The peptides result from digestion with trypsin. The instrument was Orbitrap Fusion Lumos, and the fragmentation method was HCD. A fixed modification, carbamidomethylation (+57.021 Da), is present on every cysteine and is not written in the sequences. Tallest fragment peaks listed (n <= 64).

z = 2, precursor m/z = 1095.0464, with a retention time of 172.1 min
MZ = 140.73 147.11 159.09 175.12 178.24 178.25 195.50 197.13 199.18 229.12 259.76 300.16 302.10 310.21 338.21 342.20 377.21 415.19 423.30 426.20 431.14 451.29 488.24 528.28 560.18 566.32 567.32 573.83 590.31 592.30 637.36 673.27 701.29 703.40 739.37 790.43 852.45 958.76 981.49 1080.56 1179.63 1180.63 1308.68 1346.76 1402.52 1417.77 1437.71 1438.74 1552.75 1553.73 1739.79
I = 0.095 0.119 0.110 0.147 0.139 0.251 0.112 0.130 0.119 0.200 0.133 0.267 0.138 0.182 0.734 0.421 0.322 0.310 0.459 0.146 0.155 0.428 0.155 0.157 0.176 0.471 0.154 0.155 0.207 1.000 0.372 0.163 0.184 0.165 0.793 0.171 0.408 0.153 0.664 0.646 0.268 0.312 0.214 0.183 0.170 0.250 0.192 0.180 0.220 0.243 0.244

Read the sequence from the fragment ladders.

For the precursor at m/z 1095.0464 in charge state 2+, the neutral mass is 2188.078 Da.

y series | from C-terminus | start H2O + H+ (19.018):
y1 147.11: +128.09 = K
y3 377.21: +230.10 = a gap consistent with E + T, or M + V
y5 592.30: +215.09 = a gap consistent with N + T, or Q + S
y6 739.37: +147.07 = F
y7 852.45: +113.08 = L/I
y8 981.49: +129.04 = E
y9 1080.56: +99.07 = V
y10 1179.63: +99.07 = V
y11 1308.68: +129.05 = E
y12 1437.71: +129.03 = E
y13 1552.75: +115.04 = D
Difference between MH+ and the last y ion: 636.34 = a gap of unknown composition

b ions in order from the N-terminus, measured from a proton (1.007):
b(n) 338.21: +337.20 = a gap of unknown composition
b(n) 451.29: +113.08 = L/I
b(n) 566.32: +115.03 = D
b(n) 637.36: +71.04 = A

Result: [337.20 Da]LDADEEVVELF[215.09 Da][230.10 Da]K, incomplete where a mass is shown. L stands for leucine or isoleucine, which have the same mass.

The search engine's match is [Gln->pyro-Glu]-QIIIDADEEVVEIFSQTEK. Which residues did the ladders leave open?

337.20 Da is [Gln->pyro-Glu]-QII, whose residues add up to 337.200.
215.09 Da is SQ, whose residues add up to 215.091.
230.10 Da is TE, whose residues add up to 230.090.
Calculated mass 2188.079 Da; observed 2188.078 Da.

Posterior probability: 99%
Fragment assignments: 147.11 is y1+; 377.21 is y3+; 592.30 is y5+; 739.37 is y6+; 852.45 is y7+; 981.49 is y8+; 1080.56 is y9+; 1179.63 is y10+; 1308.68 is y11+; 1437.71 is y12+; 1552.75 is y13+; 338.21 is b3+; 451.29 is b4+; 566.32 is b5+; 637.36 is b6+; 488.24 is y4-NH3+; 197.13 is a2+; 310.21 is a3+; 423.30 is a4+; 229.12 is internal ID; 300.16 is internal IDA; 302.10 is internal DAD; 342.20 is internal IID; 415.19 is internal IDAD; 431.14 is internal DADE; 1180.63 is y10+ isotope